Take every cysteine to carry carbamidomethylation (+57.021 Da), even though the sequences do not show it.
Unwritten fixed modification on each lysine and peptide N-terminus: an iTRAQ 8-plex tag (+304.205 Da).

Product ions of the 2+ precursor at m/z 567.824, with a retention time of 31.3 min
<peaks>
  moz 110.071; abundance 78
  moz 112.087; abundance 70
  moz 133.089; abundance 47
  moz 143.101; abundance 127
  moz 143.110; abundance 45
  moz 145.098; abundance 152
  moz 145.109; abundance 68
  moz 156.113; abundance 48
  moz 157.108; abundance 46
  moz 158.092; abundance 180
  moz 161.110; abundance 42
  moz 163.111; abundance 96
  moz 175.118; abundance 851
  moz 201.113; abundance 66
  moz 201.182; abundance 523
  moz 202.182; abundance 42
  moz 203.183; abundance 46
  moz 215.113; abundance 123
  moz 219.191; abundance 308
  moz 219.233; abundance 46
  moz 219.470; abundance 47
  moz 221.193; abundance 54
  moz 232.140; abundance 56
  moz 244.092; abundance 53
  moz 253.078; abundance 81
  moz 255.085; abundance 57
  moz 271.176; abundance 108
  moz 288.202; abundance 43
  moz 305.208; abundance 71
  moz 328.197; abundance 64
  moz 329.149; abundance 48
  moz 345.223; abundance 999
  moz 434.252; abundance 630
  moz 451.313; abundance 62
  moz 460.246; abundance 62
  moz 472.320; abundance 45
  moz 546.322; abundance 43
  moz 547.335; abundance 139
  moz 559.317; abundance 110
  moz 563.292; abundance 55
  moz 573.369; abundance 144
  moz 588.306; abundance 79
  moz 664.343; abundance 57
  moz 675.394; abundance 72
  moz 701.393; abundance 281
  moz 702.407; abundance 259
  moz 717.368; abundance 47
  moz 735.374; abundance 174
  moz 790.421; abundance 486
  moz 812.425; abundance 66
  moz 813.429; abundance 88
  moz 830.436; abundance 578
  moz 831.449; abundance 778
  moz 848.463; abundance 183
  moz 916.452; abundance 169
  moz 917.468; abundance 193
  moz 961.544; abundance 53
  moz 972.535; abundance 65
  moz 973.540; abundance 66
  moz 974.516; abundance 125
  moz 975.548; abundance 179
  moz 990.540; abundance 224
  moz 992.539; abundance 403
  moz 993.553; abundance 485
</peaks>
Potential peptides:
  ELQDLGR (confidence 98%)
Formula: C41[13C]7H83N14[15N]O16
Theoretical neutral mass: 1133.6347 Da
Intensity explained: 37%
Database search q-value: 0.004
Organism: Penaeus vannamei
Precursor neutral mass: 1133.633 Da
Order taken from the database: none
Assigned peaks:
112.087,Imm-R-NH3
157.108,y1-H2O
158.092,y1-NH3
175.118,y1
215.113,y2-NH3
232.140,y2
328.197,y3-NH3
345.223,y3
434.252,b1
460.246,y4
547.335,b2
588.306,y5
675.394,b3
701.393,y6
790.421,b4

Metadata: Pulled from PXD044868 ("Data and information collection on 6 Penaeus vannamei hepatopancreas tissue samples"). Species of origin: Penaeus vannamei. Recorded for this sample: material: hepatopancreas; treatment: white spot syndrome virus infection; time: 12 h post infection. The peptides result from digestion with trypsin. Acquired on Q Exactive HF.